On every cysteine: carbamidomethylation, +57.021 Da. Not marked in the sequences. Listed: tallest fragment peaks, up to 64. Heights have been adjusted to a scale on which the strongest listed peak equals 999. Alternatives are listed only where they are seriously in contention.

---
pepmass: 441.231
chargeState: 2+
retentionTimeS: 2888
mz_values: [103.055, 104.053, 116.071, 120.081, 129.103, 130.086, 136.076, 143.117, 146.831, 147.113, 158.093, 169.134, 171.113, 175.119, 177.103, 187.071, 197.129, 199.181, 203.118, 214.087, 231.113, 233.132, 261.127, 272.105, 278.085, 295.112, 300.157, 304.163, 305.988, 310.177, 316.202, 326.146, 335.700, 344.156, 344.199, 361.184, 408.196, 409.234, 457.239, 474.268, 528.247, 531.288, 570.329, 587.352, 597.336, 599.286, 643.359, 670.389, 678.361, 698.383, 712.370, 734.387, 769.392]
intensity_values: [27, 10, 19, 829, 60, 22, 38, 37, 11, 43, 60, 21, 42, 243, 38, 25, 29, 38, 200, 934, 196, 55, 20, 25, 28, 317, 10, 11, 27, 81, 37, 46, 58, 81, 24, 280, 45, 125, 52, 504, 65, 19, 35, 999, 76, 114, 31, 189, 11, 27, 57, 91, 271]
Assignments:
- 587.35: y5
- 120.08: imm(F)
- 474.27: y4
- 295.11: b2
- 361.18: y3
- 175.12: y1
- 231.11: b2-CH4SO
- 670.39: y6-CH4SO
- 409.23: precursor-CH4SO++
- 734.39: y6
- 344.16: y3-NH3
- 158.09: y1-NH3
- 233.13: int(M[Oxidation]I-CO)
- 457.24: y4-NH3
- 408.20: b3
- 171.11: int(IG)
- 143.12: int(IG-CO)
- 570.33: y5-NH3
- 187.07: int(GE)
- 344.20: b3-CH4SO
- 261.13: int(M[Oxidation]I)
- 304.16: y2
- 104.05: imm(M)
- 300.16: int(IGE)
Best hit: FM[Oxidation]IIGER, 0.99
Modifications: oxidation on M2; Elemental formula: C39H64N10O11S; Calculated monoisotopic mass: 880.4477 Da; Share of listed intensity explained: 64%; Cleavages seen: 6 of 6; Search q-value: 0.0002; From protein: Bifunctional carbon monoxide dehydrogenase/acetyl-CoA synthase, methyltransferase subunit (CD630_07270, Q189S6); Observed mass: 880.447 Da; Residues the ladder does not order: none

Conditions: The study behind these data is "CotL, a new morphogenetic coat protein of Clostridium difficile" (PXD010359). Sample from Clostridioides difficile 630. Sample details: strain: 630; material: spores; extract: total spore proteins, urea 8 M. Digest: trypsin. Fragmentation by HCD; spectra measured on Q Exactive HF.